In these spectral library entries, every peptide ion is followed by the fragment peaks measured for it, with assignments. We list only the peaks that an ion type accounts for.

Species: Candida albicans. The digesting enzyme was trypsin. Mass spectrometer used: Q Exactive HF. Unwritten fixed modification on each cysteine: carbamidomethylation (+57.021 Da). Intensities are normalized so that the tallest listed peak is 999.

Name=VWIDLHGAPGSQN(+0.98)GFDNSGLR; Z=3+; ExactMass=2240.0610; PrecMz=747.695
mass  INTENSITY  label
120.081  101  imm. F
159.091  104  imm. W
175.119  86  y1
258.160  416  a2
266.124  68  internal HGA
286.154  594  b2
345.224  79  y3
366.176  48  internal DLH
370.171  88  internal PGSQ
432.255  123  y4
479.260  73  internal IDLH
485.198  100  internal PGSQN(+0.98)
514.265  55  b4
545.748  174  y10-H2O²⁺
546.299  364  y5
554.753  48  y10²⁺
661.325  372  y6
666.299  85  y13-H2O²⁺
666.797  118  y13-NH3²⁺
675.306  556  y13²⁺
764.408  97  b6
807.864  125  y16²⁺
808.394  235  y7
821.429  143  b7
864.404  127  y17²⁺
864.473  60  a8
865.410  543  y8
892.465  672  b8
921.918  106  y18²⁺
962.430  75  y9-H2O
963.417  90  y9-NH3
969.456  83  y19-H2O²⁺
969.952  143  y19-NH3²⁺
978.462  393  y19²⁺
980.440  999  y9
1046.541  81  b10
1071.500  83  y20²⁺
1072.003  126  y20²⁺ iso1
1091.482  108  y10-NH3
1108.499  96  y10
1115.560  133  b11-H2O
1133.571  111  b11
1252.550  83  y12
1261.629  51  b12
1332.585  91  y13-NH3
1349.605  296  y13
1477.662  125  y15
$$$$
Confidence: 99%